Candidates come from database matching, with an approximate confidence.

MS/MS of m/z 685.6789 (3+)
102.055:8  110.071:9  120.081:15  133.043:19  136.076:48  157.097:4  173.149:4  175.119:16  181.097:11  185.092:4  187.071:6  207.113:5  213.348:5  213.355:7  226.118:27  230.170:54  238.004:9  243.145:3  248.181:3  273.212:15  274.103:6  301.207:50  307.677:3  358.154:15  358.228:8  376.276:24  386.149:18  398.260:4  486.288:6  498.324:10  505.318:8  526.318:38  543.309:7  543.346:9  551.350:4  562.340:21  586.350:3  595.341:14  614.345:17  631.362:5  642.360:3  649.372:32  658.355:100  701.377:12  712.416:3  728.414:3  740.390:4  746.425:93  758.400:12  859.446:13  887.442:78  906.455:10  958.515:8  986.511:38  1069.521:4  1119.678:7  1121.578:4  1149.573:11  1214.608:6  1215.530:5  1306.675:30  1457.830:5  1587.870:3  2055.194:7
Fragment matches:
imm(E)	102.06
imm(C(cam))	133.04
imm(Y)	136.08
internal PS-CO	157.10
internal PS	185.09
internal GE	187.07
tag ion	230.17
internal SGE	274.10
b1	358.23
y1	376.28
b2	486.29
y2	505.32
b3	543.31
y3	562.34
a4	586.35
b4	614.35
y4-H2O	631.36
y4	649.37
b5	701.38
y5-H2O	728.41
b6-H2O	740.39
y5	746.43
b6	758.40
a7	859.45
b7	887.44
y6	906.46
a8	958.52
b8	986.51
y7	1069.52
a9	1121.58
b9	1149.57
Proposed peptide: [+229.1629]-QQGASGEVYC[+57.0215]PSGEK[+229.1629] (confidence 0.99)
Mods: a TMT 6/10/11-plex tag on the N-terminus, carbamidomethylation on C10 and a TMT 6/10/11-plex tag on K15 | Theoretical neutral mass: 2054.0144 Da | Matched intensity: 55% | Backbone bonds with an ion: 14 of 14 | Precursor neutral mass: 2054.015 Da | Order not fixed by the main ion series: none

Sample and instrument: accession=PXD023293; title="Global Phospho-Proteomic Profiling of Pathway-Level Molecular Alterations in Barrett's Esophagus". The sample analysed here came from Homo sapiens. Enzyme: trypsin. The experiment used Q Exactive HF-X as its mass spectrometer. These are deconvoluted peaks, so an ion of higher charge, the precursor included, can appear at its 1+ m/z.